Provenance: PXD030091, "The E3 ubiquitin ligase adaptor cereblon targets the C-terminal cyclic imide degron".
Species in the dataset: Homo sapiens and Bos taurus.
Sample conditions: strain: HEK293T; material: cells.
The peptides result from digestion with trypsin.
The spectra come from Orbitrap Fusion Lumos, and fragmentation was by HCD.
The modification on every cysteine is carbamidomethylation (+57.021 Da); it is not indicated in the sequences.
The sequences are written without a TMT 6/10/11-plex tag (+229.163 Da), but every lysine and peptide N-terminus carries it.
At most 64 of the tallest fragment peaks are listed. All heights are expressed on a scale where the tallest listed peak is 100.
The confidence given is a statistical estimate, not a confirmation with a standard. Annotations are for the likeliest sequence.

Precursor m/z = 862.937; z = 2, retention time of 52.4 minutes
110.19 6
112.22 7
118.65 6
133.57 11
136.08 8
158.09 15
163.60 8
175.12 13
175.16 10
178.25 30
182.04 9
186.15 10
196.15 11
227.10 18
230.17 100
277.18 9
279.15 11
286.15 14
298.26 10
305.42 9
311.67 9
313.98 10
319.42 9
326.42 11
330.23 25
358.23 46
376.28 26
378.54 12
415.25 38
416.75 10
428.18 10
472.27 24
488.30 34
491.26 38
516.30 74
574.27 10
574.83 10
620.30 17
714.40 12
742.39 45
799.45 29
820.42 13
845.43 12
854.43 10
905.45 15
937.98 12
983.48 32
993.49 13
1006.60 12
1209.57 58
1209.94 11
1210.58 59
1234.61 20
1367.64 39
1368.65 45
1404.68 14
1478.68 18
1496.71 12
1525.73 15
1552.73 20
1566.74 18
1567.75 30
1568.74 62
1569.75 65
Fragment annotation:
175.12: y1 +R
491.26: y5
620.30: y6 +E
820.42: y8 +SL
983.48: y9 +Y
1209.57: y11 +PE
1367.64: y13 +GT
358.23: b1 +Q
415.25: b2 +G
516.30: b3 +T
742.39: b5 +PE
905.45: b6 +Y
1234.61: b9 +SLE
158.09: y1-NH3
286.15: y3-NH3
1404.68: b11-H2O
330.23: a1
488.30: a3
714.40: a5
854.43: precursor-NH3²⁺
227.10: internal-PE
136.08: Y immonium
230.17: intact tag
1210.58: y11 iso1
1368.65: y13 iso1
Peptide call: QGTPEYSLETSAGR
Assignment confidence: 0.99
Modifications: only the fixed ones
Molecular formula: C70[13C]4H118N19[15N]O27
Theoretical neutral mass: 1723.8580 Da
Intensity explained: 57%
Residues the ladder does not order: P4-E5, S7-L8, T10-G13